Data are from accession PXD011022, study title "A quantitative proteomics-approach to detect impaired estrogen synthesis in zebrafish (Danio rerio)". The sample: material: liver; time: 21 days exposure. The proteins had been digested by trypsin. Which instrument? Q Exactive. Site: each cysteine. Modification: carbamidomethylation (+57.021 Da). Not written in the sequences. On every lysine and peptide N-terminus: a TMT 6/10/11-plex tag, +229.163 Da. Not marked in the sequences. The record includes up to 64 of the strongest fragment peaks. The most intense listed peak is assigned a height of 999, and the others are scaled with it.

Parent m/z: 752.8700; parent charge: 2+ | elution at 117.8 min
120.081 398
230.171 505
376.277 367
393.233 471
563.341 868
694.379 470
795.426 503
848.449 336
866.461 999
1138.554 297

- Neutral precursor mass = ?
  It is 1503.725 Da, since (m/z − 1.00728) × 2 gives that value.

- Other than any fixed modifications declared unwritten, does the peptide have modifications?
  No reportable modification.

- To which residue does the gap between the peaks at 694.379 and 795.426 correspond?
  The match is threonine (T): gap 101.047, residue mass 101.048.

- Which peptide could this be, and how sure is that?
  YIGMTAVENMF (very strong, 99%)

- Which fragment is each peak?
  120.081 F immonium, 230.171 whole tag, 393.233 b1, 563.341 b3, 694.379 b4, 795.426 b5, 848.449 b6-H2O, 866.461 b6

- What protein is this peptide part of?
  Complement C3 (c3a.2, Q3MU74), residues 1634 to 1644 (other genes whose proteins hold it: 1).

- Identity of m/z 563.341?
  What appears at m/z 563.341 is b3, namely the first 3 residues (YIG), charge 1+.

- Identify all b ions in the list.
  b1, b3, b4, b5 and b6.